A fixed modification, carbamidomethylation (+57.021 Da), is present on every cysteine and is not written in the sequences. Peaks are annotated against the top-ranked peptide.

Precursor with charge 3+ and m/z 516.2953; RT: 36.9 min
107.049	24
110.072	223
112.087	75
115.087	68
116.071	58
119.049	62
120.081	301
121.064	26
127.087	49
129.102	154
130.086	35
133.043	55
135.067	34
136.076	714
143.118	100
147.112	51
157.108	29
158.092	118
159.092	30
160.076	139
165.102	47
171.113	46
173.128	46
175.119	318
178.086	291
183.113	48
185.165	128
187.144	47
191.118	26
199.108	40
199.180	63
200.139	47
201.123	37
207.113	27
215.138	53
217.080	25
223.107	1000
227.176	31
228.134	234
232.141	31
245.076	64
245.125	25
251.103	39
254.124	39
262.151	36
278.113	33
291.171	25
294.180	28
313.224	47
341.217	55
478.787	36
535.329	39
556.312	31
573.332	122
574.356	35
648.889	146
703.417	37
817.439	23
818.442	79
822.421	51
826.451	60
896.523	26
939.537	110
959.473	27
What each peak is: y1 +R 175.119, y2 +S 262.151, y5 +PTL 573.332, y8++ +LNR 478.787, y9++ +I 535.329, y12++ +GGL 648.889, b2 +SY 251.103, b8 818.442, y1-H2O 157.108, y1-NH3 158.092, y2-NH3 245.125, y5-NH3 556.312, y7-NH3 826.451, y8-NH3 939.537, a2 223.107, int. GL-CO 143.118, int. GL 171.113, int. LS-CO 173.128, int. LS-H2O 183.113, int. TL-CO 187.144, int. PT 199.108, int. LI-CO 199.180, int. LN-CO 200.139, int. LS 201.123, int. TL 215.138, int. LI 227.176, int. LN 228.134, int. YGG 278.113, int. ILN 341.217, immonium R-NH3 112.087, immonium Y 136.076
Possible sequences:
1. SYGGLILNRPTLSR (99%)
Calculated monoisotopic mass: 1545.8627 Da
Precursor error: +0.9 ppm
Intensity explained: 63%
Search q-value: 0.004
Observed mass: 1545.864 Da
Specificity: one end was not made by the enzyme

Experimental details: The digestion used trypsin. Fragmentation | HCD.